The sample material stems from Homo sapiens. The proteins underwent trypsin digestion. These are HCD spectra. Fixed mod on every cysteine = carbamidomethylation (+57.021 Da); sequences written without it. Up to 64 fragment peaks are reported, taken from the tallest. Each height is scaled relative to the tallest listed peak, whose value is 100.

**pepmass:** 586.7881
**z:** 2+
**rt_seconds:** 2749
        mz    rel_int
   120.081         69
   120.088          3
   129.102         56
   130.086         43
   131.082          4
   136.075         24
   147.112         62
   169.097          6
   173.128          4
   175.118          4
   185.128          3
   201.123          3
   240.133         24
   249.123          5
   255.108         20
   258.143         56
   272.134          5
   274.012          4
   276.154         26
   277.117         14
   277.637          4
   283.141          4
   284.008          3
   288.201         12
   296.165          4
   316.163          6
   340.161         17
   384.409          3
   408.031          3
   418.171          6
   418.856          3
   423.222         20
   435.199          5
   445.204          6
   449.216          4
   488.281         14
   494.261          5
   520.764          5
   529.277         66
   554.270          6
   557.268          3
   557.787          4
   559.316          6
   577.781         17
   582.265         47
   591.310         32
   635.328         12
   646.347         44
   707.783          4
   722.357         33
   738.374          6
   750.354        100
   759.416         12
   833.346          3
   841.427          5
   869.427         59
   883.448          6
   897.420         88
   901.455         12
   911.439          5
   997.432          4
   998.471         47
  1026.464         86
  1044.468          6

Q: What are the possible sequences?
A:
1. N(+0.98)RYFPAFEK (firm, 99%)

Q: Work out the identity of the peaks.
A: 147.112 = y1 +K; 276.154 = y2 +E; 423.222 = y3 +F; 494.261 = y4 +A; 591.310 = y5 +P; 738.374 = y6 +F; 529.277 = y8++ +RY; 272.134 = b2 +N(+0.98)R; 435.199 = b3 +Y; 582.265 = b4 +F; 340.161 = b5++ +P; 750.354 = b6 +A; 897.420 = b7 +F; 449.216 = b7++; 1026.464 = b8 +E; 129.102 = y1-H2O; 130.086 = y1-NH3; 258.143 = y2-H2O; 520.764 = y8-NH3++; 255.108 = b2-NH3; 418.171 = b3-NH3; 554.270 = a4; 722.357 = a6; 869.427 = a7; 998.471 = a8; 577.781 = parent-H2O++; 169.097 = internal-PA; 249.123 = internal-FE-CO; 277.117 = internal-FE; 316.163 = internal-FPA; 445.204 = internal-PAFE; 120.081 = imm(F); 136.075 = imm(Y)

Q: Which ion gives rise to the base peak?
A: At m/z 750.354 the ion is b6, which denotes the first 6 residues (NRYFPA), charge 1+.